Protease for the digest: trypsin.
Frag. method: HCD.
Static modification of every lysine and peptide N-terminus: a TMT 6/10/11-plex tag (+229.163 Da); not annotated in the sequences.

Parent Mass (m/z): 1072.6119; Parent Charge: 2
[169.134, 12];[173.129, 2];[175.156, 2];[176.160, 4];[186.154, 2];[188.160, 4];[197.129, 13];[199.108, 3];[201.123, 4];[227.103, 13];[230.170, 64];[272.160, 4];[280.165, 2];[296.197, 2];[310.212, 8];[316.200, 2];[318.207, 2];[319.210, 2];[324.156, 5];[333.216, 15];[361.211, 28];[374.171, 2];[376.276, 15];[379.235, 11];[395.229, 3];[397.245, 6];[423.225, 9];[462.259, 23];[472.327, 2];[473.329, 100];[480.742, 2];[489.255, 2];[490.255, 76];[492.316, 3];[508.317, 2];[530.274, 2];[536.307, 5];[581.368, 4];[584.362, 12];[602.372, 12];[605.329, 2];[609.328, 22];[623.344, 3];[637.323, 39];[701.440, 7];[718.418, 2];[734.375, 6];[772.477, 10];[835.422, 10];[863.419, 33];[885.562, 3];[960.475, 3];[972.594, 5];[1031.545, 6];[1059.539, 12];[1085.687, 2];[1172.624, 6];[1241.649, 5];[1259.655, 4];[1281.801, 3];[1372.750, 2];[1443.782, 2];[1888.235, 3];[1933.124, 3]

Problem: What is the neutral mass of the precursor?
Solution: It is 2143.209 Da, since (m/z − 1.00728) × 2 gives that value.

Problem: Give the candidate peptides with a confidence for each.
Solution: MEFPEPVISIAVEPK
Probability: 0.99
Other candidates: n/a

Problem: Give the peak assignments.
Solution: y1 376.276 | y2 473.329 | y3 602.372 | y4 701.440 | y5 772.477 | y6 885.562 | y7 972.594 | y8 1085.687 | y10 1281.801 | b1 361.211 | b2 490.255 | b3 637.323 | b4 734.375 | b5 863.419 | b6 960.475 | b7 1059.539 | b8 1172.624 | b9 1259.655 | b10 1372.750 | b11 1443.782 | y3-H2O 584.362 | b9-H2O 1241.649 | a1 333.216 | a2 462.259 | a3 609.328 | a5 835.422 | a7 1031.545 | internal PV-CO 169.134 | internal IS-CO 173.129 | internal PV 197.129 | internal PE-CO 199.108 | internal IS 201.123 | internal PE 227.103 | internal SIA 272.160 | internal PVI 310.212 | internal PEP 324.156 | internal EFP 374.171 | internal PVIS 397.245 | internal PEPV 423.225 | internal PEPVI 536.307 | internal PVISIA 581.368 | internal PEPVIS 623.344 | tag ion 230.170

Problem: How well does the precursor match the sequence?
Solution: The calculated m/z equals 1072.6075; accordingly, the error equals +4.1 ppm.

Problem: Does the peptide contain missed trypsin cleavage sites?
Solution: Zero missed sites.

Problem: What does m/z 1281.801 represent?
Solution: The annotation at m/z 1281.801 is y10, which stands for the last 10 residues (PVISIAVEPK), charge 1+.

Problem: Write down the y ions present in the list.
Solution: y1, y2, y3, y4, y5, y6, y7, y8 and y10.